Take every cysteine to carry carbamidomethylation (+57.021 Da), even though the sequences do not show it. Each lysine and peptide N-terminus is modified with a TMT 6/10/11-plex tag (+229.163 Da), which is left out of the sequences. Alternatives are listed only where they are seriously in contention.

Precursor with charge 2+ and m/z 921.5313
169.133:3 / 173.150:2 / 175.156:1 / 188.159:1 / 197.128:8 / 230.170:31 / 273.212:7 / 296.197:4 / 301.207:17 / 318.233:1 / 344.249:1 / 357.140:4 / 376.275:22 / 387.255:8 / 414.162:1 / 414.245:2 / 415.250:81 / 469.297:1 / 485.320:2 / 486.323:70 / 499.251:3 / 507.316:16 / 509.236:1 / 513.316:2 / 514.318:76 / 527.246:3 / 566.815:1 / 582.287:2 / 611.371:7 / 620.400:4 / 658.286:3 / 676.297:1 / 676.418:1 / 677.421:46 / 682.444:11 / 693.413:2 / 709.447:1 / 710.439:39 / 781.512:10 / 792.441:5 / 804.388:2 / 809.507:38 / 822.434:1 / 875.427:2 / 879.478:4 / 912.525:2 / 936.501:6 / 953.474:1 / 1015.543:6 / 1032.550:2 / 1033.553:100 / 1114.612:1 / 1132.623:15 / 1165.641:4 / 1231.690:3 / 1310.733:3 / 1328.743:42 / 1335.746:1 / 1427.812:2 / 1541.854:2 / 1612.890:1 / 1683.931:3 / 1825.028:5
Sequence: ANVPVVPGSDGLMK
P(correct): 0.99
Formula: C76[13C]8H142N18[15N]2O23S; Error: -0.3 ppm; Bond coverage: 13 of 13; Measured neutral mass: 1841.048 Da
Matched peaks:
169.133 → internal VP-CO
197.128 → internal VP
230.170 → intact tag
273.212 → a1
296.197 → internal VPV
301.207 → b1
357.140 → internal PGSD
376.275 → y1
387.255 → a2
414.162 → internal PGSDG
415.250 → b2
486.323 → a3
507.316 → y2
514.318 → b3
527.246 → internal PGSDGL
566.815 → y9++
611.371 → b4
620.400 → y3
677.421 → y4
682.444 → a5
693.413 → b5-NH3
710.439 → b5
781.512 → a6
792.441 → y5
809.507 → b6
879.478 → y6
912.525 → precursor-H2O++
936.501 → y7
1015.543 → y8-H2O
1033.553 → y8
1114.612 → y9-H2O
1132.623 → y9
1165.641 → b10
1231.690 → y10
1310.733 → y11-H2O
1328.743 → y11
1335.746 → b12
1427.812 → y12
1541.854 → y13

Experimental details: Material from Staphylococcus aureus was analysed. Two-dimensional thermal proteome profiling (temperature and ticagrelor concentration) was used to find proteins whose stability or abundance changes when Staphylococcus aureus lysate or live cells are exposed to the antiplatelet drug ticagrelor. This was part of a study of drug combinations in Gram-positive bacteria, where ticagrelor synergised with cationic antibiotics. Conditions of this sample: tmt mix: ticagrelor doses and temperatures (2D thermal proteome profiling). Digestion of the proteins employed trypsin. Data were collected on Q Exactive.